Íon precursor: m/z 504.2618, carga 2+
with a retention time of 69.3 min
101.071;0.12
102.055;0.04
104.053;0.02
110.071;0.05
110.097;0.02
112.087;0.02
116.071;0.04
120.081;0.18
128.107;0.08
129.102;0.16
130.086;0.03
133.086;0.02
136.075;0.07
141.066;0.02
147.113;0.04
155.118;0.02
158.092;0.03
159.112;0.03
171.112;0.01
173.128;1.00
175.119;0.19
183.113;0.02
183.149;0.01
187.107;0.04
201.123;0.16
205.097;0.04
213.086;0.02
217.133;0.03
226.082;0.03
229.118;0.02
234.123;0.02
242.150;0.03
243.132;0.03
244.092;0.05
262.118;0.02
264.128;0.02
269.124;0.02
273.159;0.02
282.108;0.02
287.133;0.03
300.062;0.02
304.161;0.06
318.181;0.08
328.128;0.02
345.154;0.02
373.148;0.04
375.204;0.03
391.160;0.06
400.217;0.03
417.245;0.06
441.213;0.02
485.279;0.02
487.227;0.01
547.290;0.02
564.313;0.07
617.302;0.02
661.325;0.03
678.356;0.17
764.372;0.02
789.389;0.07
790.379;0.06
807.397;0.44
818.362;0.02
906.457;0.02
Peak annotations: 173.128 a2 | 807.397 y6 | 175.119 y1 | 120.081 imm. F | 678.356 y5 | 201.123 b2 | 789.389 y6-H2O | 564.313 y4 | 417.245 y3 | 304.161 y2 | 391.160 internal ENF | 790.379 y6-NH3 | 244.092 internal EN | 373.148 internal ENF-H2O | 102.055 imm. E | 226.082 internal EN-H2O | 375.204 internal NFL | 158.092 y1-NH3 | 243.132 internal LE | 661.325 y5-NH3 | 400.217 y3-NH3 | 287.133 y2-NH3 | 112.087 imm. R-NH3 | 234.123 internal NF-CO | 262.118 internal NF | 229.118 internal VE | 183.113 b2-H2O | 547.290 y4-NH3
ID: TVENFLER (confidence 0.99)
Theoretical neutral mass: 1006.5084 Da
Mass error: +0.7 ppm
Matched intensity: 70%
Bonds covered: 6 of 7
Residues the ladder does not order: T1-V2

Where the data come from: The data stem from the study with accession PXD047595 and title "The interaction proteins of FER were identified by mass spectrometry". Derived from Arabidopsis thaliana. The digesting enzyme was trypsin. The instrument in this experiment was Q Exactive Plus; ions were fragmented by HCD.